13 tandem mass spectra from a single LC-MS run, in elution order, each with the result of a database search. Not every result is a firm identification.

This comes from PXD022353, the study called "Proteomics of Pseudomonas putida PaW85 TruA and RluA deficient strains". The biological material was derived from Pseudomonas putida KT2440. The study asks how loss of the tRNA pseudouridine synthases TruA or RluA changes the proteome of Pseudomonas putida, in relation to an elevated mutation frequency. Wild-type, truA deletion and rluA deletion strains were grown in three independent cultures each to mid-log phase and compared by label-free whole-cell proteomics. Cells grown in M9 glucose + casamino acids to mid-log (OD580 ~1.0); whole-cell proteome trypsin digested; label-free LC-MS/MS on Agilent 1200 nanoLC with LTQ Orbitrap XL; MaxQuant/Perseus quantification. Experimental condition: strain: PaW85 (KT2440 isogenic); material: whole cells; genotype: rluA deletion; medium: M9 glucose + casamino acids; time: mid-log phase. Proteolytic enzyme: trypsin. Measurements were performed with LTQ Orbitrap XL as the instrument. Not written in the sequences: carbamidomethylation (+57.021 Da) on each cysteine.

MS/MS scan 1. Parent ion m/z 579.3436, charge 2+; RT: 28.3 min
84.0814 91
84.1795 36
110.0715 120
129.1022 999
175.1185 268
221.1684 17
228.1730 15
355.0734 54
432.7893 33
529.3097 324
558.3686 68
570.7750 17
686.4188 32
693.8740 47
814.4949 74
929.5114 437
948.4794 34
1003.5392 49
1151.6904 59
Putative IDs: {"VKDQQAALKR as its M+1 isotope": 0.99}
Chemical formula: C49H89N17O15 | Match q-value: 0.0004 | Taxon: Pseudomonas putida
Explained peaks:
- y_1 +R, 175.1185
- y_5, 558.3686
- y_6 +Q, 686.4188
- y_7 +Q, 814.4949
- y_8 +D, 929.5114
- y_9^2 +K, 529.3097
- b_2 +VK, 228.1730
- imm. K-NH3, 84.0814

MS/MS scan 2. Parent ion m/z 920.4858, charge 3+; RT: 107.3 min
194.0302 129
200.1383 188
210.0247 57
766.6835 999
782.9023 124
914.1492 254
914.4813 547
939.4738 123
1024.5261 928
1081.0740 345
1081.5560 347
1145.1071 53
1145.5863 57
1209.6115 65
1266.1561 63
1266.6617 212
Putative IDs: {"QVLEQLGITPDKEVITHCQTHRR as its M+1 isotope": 0.90}
Chemical formula: C117H196N38O37S | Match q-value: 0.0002 | Taxon: Pseudomonas putida
Explained peaks:
- y_12^2, 782.9023
- y_15^2 +TPD, 939.4738
- y_17^2 +GI, 1024.5261
- y_18^2 +L, 1081.0740
- y_19^2 +Q, 1145.1071
- y_20^2 +E, 1209.6115
- y_21^2 +L, 1266.1561
- a_2, 200.1383
- p-H2O^3, 914.1492
- p-NH3^3, 914.4813
- y_21^2+i, 1266.6617

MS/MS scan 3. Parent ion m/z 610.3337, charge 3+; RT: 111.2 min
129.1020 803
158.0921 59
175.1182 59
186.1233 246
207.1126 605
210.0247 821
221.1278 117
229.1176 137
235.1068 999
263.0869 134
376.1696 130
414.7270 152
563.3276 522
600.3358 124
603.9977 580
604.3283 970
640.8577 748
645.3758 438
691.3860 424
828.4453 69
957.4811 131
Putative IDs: {"QSFGKPLIEHQAVAFR as its M+1 isotope": 0.90}
Chemical formula: C84H130N24O22 | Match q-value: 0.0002 | Taxon: Pseudomonas putida
Explained peaks:
- y_1 +R, 175.1182
- y_5, 563.3276
- y_6 +Q, 691.3860
- y_7 +H, 828.4453
- y_7^2, 414.7270
- y_8 +E, 957.4811
- y_11^2 +PLI, 640.8577
- y_1-NH3, 158.0921
- p-H2O^3, 603.9977
- p-NH3^3, 604.3283
- internal GK, 186.1233
- internal SF-CO, 207.1126
- internal SF, 235.1068

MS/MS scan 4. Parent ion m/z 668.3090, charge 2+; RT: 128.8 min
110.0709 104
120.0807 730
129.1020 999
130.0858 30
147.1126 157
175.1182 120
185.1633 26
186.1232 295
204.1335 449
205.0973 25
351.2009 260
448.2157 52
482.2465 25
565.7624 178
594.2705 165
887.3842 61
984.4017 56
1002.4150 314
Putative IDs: {"FGKDEEFMFGK as its M+1 isotope": 0.99}
Chemical formula: C62H87N13O18S | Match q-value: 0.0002 | Taxon: Pseudomonas putida
Explained peaks:
- y_1 +K, 147.1126
- y_2 +G, 204.1335
- y_3 +F, 351.2009
- y_4 +M, 482.2465
- y_7 +EEF, 887.3842
- y_8 +D, 1002.4150
- y_9^2 +K, 565.7624
- y_10^2 +G, 594.2705
- b_2 +FG, 205.0973
- b_4 +KD, 448.2157
- b_8, 984.4017
- y_1-H2O, 129.1020
- y_1-NH3, 130.0858
- y_2-H2O, 186.1232
- imm. F, 120.0807

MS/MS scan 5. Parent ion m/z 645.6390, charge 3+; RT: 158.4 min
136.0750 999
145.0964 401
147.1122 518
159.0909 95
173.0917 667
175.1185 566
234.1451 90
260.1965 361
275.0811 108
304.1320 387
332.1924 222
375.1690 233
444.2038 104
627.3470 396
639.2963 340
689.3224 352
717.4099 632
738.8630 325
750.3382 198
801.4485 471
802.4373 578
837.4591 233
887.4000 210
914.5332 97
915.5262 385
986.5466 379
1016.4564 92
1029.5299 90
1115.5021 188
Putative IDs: {"QAGNSVYVVEHDLDTMR as its M+1 isotope": 0.85}
Chemical formula: C81H128N24O29S | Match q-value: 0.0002 | Taxon: Pseudomonas putida
Explained peaks:
- y_1 +R, 175.1185
- y_6, 750.3382
- y_7 +H, 887.4000
- y_7^2, 444.2038
- y_8 +E, 1016.4564
- y_9 +V, 1115.5021
- y_11^2 +YV, 689.3224
- y_12^2 +V, 738.8630
- p-H2O^3, 639.2963
- imm. Y, 136.0750

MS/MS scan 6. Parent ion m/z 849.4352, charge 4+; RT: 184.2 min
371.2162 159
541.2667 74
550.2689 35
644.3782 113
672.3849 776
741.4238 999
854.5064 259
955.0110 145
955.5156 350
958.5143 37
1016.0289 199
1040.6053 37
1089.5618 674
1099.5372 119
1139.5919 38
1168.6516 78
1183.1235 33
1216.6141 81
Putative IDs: {"VRVVSMPCTSVFDAQDAAYKQSVLPVEVAAR as its M+1 isotope": 0.45, "VRVVSMPCTSVFDAQDAAYKQSVLPLEVGAR as its M+1 isotope": 0.45}
Explained peaks, assuming the first:
- y_7, 741.4238
- y_7^2, 371.2162
- y_8 +L, 854.5064
- y_10 +SV, 1040.6053
- y_18^2, 958.5143
- y_19^2 +D, 1016.0289
- y_20^2 +F, 1089.5618
- b_6, 672.3849
- b_11, 1216.6141
- b_10-H2O, 1099.5372
- b_10-H2O^2, 550.2689

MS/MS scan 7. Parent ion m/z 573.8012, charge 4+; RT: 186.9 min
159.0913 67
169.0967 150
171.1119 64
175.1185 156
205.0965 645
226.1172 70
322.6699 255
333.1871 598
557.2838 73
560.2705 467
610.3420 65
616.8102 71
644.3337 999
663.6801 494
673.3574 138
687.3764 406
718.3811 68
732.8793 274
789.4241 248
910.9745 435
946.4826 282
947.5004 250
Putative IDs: {"FGVPAGWLDADRHILPVN(deam)GTR": 0.90}
Chemical formula: C104H158N30O29 | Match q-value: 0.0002 | Taxon: Pseudomonas putida
Explained peaks:
- y_1 +R, 175.1185
- y_3 +GT, 333.1871
- y_6 +PVN(deam), 644.3337
- y_6^2, 322.6699
- y_13^2, 732.8793
- y_14^2 +L, 789.4241
- y_16^2 +GW, 910.9745
- y_17^2 +A, 946.4826
- y_18^3 +P, 663.6801
- b_2 +FG, 205.0965
- internal PA, 169.0967
- internal PAG, 226.1172
- imm. W, 159.0913

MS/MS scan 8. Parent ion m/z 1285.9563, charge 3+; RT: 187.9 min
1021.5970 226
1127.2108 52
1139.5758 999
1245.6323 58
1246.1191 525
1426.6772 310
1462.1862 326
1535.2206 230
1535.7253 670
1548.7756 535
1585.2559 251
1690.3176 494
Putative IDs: {"SMAANPIVFACSNPDPEISPELAHATRDDVIMATGR as its M+2 isotope": 0.55}
Explained peaks:
- y_23^2, 1246.1191
- y_26^2 +CSN, 1426.6772
- y_27^2 +A, 1462.1862
- y_28^2 +F, 1535.7253
- y_29^2 +V, 1585.2559
- y_31^2 +PI, 1690.3176

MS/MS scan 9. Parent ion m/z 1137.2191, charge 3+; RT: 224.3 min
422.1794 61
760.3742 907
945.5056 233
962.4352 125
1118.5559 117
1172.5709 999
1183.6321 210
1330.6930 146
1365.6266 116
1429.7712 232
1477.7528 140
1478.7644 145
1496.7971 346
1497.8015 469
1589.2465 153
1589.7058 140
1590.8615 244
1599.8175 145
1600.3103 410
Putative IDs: {"IATLGERVEDVFFITDADN(deam)QPLSDPQLCSR as its M+2 isotope": 0.60, "IATLGERVEDVFFITDADNQ(deam)PLSDPQLCSR as its M+2 isotope": 0.20, "IATLGERVEDVFFITDADNQPLSDPQLCSR as its M+3 isotope": 0.10}
Taxon: Pseudomonas putida
Explained peaks, assuming the first:
- y_3 +CSR, 422.1794
- y_6 +PQL, 760.3742
- y_8 +SD, 962.4352
- y_10 +PL, 1172.5709
- b_11, 1183.6321
- b_12 +F, 1330.6930
- b_13 +F, 1477.7528
- b_14 +I, 1590.8615
- b_20^2, 1118.5559
- b_13+i, 1478.7644

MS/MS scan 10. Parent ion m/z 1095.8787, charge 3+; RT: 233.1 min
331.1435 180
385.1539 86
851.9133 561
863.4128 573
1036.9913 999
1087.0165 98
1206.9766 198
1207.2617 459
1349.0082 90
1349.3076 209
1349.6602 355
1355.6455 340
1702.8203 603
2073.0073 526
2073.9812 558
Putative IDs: {"QAMAAGGIDALLVPSADPHLSEYLPGYWQGR as its M+2 isotope": 0.60}
Explained peaks:
- y_7, 863.4128
- y_11, 1355.6455
- y_14 +PHL, 1702.8203
- y_14^2, 851.9133
- y_18, 2073.0073
- y_18^2, 1036.9913
- b_3 +QAM, 331.1435
- b_4-NH3, 385.1539

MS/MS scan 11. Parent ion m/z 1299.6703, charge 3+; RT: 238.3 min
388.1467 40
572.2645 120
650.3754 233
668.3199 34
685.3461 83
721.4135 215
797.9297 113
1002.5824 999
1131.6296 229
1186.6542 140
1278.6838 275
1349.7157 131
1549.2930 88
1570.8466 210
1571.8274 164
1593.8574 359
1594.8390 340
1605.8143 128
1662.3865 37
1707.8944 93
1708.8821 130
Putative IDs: {"NSDALALIDESTVKLPYEQVN(deam)PFAFEPAIAPHVAAR as its M+2 isotope": 0.80, "NSDALALIDESTVKLPYEQ(deam)VNPFAFEPAIAPHVAAR as its M+2 isotope": 0.10}
Taxon: Pseudomonas putida
Explained peaks, assuming the first:
- y_6, 650.3754
- y_7 +A, 721.4135
- y_10 +PAI, 1002.5824
- y_11 +E, 1131.6296
- y_12 +F, 1278.6838
- y_13 +A, 1349.7157
- y_15 +PF, 1593.8574
- y_16 +N(deam), 1708.8821
- y_28^2, 1549.2930
- y_29^2 +I, 1605.8143
- y_30^2 +L, 1662.3865
- b_4, 388.1467
- b_6 +LA, 572.2645
- b_7 +L, 685.3461
- b_15, 1570.8466
- b_7-NH3, 668.3199

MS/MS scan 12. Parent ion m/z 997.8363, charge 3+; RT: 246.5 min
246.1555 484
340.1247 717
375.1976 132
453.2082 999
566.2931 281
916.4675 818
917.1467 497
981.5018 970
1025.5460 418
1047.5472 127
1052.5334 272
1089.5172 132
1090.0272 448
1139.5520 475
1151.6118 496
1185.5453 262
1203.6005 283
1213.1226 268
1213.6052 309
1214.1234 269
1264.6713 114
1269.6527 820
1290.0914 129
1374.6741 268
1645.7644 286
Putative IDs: {"DSHLIGQFGVGFYSAFIVADKVDVYSR as its M+1 isotope": 0.90}
Chemical formula: C139H204N34O40 | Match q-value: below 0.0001 | Taxon: Pseudomonas putida
Explained peaks:
- y_8, 981.5018
- y_9 +A, 1052.5334
- y_10 +V, 1151.6118
- y_11 +I, 1264.6713
- y_22^2, 1213.1226
- y_23^2 +I, 1269.6527
- b_3 +DSH, 340.1247
- b_4 +L, 453.2082
- b_5 +I, 566.2931

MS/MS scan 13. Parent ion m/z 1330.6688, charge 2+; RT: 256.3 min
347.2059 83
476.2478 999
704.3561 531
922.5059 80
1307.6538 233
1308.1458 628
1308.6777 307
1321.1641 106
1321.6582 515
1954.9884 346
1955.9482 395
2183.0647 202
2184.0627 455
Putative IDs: {"TALAQYRELAAFAQFASDLDEATR as its M+2 isotope": 0.60}
Explained peaks:
- y_3 +ATR, 347.2059
- y_4 +E, 476.2478
- y_6 +LD, 704.3561
- b_18, 1954.9884
- b_20 +LD, 2183.0647
- p-NH3^2, 1321.1641
- p-NH3^2+i, 1321.6582
- b_20+i, 2184.0627